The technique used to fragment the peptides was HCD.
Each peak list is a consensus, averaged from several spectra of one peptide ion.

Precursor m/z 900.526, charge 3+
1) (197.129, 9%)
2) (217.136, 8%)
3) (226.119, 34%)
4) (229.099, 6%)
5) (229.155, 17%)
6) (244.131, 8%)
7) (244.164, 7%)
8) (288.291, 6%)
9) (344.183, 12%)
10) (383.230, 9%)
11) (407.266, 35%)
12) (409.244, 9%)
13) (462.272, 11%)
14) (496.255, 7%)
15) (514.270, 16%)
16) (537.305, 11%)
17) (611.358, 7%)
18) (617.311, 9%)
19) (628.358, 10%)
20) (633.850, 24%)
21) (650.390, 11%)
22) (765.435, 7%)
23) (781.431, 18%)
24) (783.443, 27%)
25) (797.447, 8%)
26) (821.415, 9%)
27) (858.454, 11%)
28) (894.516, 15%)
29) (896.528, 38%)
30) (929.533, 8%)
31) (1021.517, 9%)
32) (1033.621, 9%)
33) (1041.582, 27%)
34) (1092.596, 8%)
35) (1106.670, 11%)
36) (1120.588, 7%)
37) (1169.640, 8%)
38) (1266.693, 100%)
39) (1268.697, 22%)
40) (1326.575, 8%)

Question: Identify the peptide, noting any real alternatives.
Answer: VGIPMLTAIPLLTLPQFIMLQYVK - very strong

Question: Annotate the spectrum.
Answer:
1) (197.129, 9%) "unknown"
2) (217.136, 8%) "unknown"
3) (226.119, 34%) "internal PQ"
4) (229.099, 6%) "internal PM"
5) (229.155, 17%) "y2-NH3"
6) (244.131, 8%) "unknown"
7) (244.164, 7%) "unknown"
8) (288.291, 6%) "unknown"
9) (344.183, 12%) "unknown"
10) (383.230, 9%) "internal TAIP"
11) (407.266, 35%) "unknown"
12) (409.244, 9%) "y3"
13) (462.272, 11%) "unknown"
14) (496.255, 7%) "unknown"
15) (514.270, 16%) "internal PMLTA"
16) (537.305, 11%) "y4"
17) (611.358, 7%) "b6"
18) (617.311, 9%) "internal PQFIM"
19) (628.358, 10%) "unknown"
20) (633.850, 24%) "y10++"
21) (650.390, 11%) "y5"
22) (765.435, 7%) "b8-H2O"
23) (781.431, 18%) "y6"
24) (783.443, 27%) "b8"
25) (797.447, 8%) "y13++"
26) (821.415, 9%) "unknown"
27) (858.454, 11%) "unknown"
28) (894.516, 15%) "y7"
29) (896.528, 38%) "b9"
30) (929.533, 8%) "unknown"
31) (1021.517, 9%) "unknown"
32) (1033.621, 9%) "unknown"
33) (1041.582, 27%) "y8"
34) (1092.596, 8%) "unknown"
35) (1106.670, 11%) "b11"
36) (1120.588, 7%) "unknown"
37) (1169.640, 8%) "y9"
38) (1266.693, 100%) "y10"
39) (1268.697, 22%) "unknown"
40) (1326.575, 8%) "unknown"